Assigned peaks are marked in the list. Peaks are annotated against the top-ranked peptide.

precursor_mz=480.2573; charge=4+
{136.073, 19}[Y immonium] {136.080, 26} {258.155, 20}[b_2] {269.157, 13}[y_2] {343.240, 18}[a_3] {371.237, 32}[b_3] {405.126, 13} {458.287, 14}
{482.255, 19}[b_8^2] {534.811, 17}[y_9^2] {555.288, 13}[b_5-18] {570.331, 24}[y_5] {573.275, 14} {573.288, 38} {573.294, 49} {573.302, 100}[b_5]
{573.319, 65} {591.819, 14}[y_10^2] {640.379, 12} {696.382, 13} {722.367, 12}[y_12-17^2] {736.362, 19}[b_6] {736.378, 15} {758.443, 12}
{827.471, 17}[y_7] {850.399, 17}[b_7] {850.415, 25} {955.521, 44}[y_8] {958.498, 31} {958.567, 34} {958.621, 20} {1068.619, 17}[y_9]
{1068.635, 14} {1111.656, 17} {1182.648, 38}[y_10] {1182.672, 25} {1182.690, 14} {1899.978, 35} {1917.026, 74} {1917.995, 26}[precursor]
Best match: RTLSDYNIQKESTLHL
Probability correct: 0.99
Formula: C83H136N24O28 | Theoretical neutral mass: 1916.9956 Da | Precursor mass error: +2.3 ppm | Backbone bonds with an ion: 9 of 15 | Precursor neutral mass: 1917.000 Da

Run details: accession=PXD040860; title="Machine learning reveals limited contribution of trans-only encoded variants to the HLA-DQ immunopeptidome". In terms of species, the sample is from Homo sapiens. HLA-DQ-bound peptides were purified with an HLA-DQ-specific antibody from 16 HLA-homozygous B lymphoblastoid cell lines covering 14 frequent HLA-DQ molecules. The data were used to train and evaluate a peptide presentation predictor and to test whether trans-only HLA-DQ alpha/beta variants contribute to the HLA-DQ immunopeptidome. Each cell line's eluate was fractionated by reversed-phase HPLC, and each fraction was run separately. Recorded for this sample: run type: fraction series; strain: IHW09023; material: HLA-homozygous B lymphoblastoid cells; medium: RPMI with 15% fetal bovine serum and sodium pyruvate; extract: HLA-DQ-bound peptides (SPVL3 antibody affinity eluate); fraction: RP-HPLC fraction 21. The spectra come from peptides that were not subjected to protease digestion. Mass spectrometer: TripleTOF 5600.